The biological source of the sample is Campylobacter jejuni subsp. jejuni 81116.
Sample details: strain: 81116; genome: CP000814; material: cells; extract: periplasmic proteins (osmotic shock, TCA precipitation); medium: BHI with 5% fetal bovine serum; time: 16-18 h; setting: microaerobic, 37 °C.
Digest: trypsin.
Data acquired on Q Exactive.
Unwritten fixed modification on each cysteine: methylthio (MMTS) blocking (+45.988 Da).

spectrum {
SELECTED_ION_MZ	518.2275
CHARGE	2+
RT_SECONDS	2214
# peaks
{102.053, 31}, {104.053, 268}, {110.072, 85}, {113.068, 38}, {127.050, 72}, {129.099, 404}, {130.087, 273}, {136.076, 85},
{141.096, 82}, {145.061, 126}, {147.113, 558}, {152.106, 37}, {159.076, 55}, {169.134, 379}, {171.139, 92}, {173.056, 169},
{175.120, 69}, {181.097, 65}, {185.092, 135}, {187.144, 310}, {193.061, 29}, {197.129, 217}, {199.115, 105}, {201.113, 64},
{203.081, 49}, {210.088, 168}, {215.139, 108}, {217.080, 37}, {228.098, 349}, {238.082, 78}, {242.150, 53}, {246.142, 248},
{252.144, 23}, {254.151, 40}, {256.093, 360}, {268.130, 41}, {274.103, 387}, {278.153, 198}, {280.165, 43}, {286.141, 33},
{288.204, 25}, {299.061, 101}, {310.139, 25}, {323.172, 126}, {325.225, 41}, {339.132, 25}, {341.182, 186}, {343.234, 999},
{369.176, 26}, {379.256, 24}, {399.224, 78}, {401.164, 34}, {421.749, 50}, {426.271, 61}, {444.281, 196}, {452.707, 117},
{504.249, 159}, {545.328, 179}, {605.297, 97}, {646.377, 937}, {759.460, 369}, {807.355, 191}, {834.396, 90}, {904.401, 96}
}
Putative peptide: MPSDTPEMK
Chance of being right: 99%
Chemical formula: C42H70N10O16S2; Monoisotopic mass: 1034.4413 Da; Bonds covered: 6 of 8; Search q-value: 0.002; Order not shown by the fragments: S3-D4, P6-E7
What each peak is:
  102.053 imm E
  104.053 imm M
  130.087 y1-NH3
  147.113 y1
  278.153 y2
  452.707 y8++
  504.249 y4
  605.297 y5
  807.355 y7
  904.401 y8